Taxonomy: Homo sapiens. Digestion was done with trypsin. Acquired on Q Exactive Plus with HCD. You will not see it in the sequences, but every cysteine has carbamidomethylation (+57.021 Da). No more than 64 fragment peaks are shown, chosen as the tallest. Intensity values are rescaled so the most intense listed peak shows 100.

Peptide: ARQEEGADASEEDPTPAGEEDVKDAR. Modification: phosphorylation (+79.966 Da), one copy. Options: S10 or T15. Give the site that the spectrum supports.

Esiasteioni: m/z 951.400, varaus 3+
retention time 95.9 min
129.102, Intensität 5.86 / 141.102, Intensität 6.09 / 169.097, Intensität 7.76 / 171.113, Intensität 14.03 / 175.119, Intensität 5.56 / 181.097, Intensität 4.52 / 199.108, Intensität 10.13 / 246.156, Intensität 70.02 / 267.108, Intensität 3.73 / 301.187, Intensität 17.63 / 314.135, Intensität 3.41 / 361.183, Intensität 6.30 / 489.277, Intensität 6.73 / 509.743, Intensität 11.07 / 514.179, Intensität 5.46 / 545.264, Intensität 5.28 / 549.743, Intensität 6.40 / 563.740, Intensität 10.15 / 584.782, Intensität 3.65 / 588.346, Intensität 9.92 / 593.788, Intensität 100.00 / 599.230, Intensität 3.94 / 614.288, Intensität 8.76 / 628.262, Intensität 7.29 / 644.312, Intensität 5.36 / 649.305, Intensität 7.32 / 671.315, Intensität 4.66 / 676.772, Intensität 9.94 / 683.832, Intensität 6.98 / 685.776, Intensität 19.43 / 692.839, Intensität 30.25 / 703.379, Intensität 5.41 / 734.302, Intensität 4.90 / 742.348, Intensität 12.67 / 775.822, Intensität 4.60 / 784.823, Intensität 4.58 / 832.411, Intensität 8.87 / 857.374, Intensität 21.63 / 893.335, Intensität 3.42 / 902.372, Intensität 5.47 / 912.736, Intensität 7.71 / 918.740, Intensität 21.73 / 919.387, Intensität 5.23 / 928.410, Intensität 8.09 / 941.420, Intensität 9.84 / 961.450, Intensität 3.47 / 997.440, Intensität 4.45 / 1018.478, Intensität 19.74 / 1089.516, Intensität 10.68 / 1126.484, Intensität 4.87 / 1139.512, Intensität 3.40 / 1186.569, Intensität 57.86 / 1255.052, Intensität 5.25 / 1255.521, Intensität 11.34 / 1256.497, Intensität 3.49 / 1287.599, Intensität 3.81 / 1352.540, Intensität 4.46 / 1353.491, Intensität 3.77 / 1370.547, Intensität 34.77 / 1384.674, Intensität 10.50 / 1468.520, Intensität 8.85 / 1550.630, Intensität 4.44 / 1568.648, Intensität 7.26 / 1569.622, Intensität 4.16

When tested against y13 2+ at 692.839, y13 at 1384.674 and b13 at 1468.520, the placement at S10 holds and the placement at T15 does not. The modification is located at S10, i.e. ARQEEGADAS[+79.9663]EEDPTPAGEEDVKDAR.

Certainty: 0.99
Labelled peaks: {"593.788": "y11 2+", "246.156": "y2", "1186.569": "y11", "1370.547": "b13-H3PO4", "692.839": "y13 2+", "918.740": "parent-H3PO4 3+", "857.374": "b8", "1018.478": "y9", "685.776": "b13-H3PO4 2+", "171.113": "int PT-CO", "742.348": "b7", "1255.521": "b12-H3PO4", "509.743": "y9 2+", "1089.516": "y10", "1384.674": "y13", "563.740": "b11-H3PO4 2+", "199.108": "int PT", "588.346": "y5", "832.411": "y7", "1468.520": "b13", "614.288": "b5", "928.410": "b9", "169.097": "int PA", "628.262": "b12-H3PO4 2+", "1568.648": "b15-H3PO4", "683.832": "y13-H2O 2+", "489.277": "y4", "361.183": "y3", "141.102": "int PA-CO", "175.119": "y1", "703.379": "y6", "644.312": "y12 2+", "545.264": "y10 2+", "734.302": "b14-H3PO4 2+", "1126.484": "b11-H3PO4", "671.315": "b6", "784.823": "b15-H3PO4 2+", "181.097": "y3 2+", "997.440": "b10-H3PO4", "599.230": "int PAGEED", "1353.491": "b12", "584.782": "y11-H2O 2+", "961.450": "y8", "314.135": "int DPT"}